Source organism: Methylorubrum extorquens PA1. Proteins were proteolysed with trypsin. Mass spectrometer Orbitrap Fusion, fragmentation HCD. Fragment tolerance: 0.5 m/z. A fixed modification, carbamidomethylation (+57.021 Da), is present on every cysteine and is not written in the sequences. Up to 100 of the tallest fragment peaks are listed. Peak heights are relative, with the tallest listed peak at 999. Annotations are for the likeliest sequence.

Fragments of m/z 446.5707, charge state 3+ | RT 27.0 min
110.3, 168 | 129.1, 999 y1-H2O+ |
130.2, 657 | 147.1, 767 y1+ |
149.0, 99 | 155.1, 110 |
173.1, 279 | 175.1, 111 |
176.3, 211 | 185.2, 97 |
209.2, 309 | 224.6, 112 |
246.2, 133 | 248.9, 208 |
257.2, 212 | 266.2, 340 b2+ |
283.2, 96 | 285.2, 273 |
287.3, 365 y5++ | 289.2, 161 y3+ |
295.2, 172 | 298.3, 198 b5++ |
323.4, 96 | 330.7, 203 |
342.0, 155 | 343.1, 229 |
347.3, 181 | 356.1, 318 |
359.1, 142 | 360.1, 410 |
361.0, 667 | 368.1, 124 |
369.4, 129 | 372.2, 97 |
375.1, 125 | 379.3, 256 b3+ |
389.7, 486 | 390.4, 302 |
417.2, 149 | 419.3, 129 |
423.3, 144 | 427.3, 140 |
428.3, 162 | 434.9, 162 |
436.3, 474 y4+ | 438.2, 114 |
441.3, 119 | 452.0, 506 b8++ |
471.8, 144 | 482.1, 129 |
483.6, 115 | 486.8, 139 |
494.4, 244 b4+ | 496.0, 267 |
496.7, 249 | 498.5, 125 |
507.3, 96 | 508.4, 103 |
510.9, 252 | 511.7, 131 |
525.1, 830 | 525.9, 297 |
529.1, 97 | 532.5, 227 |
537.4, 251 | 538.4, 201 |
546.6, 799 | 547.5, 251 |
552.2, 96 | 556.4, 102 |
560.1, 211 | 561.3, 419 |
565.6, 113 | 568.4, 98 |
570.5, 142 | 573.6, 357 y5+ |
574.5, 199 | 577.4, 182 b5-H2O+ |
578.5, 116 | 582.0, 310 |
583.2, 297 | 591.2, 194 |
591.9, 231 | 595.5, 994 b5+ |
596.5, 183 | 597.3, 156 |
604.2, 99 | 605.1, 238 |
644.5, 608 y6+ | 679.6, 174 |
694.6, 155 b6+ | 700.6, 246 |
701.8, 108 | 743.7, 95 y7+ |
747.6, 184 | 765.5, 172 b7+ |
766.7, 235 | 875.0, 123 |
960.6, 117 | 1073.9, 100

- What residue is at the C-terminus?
  That is lysine (K).

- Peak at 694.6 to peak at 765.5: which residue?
  The interval measures 70.9 and matches alanine (A), residue mass 71.0.

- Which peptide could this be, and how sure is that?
  * HQIDTVAHFAAK	99%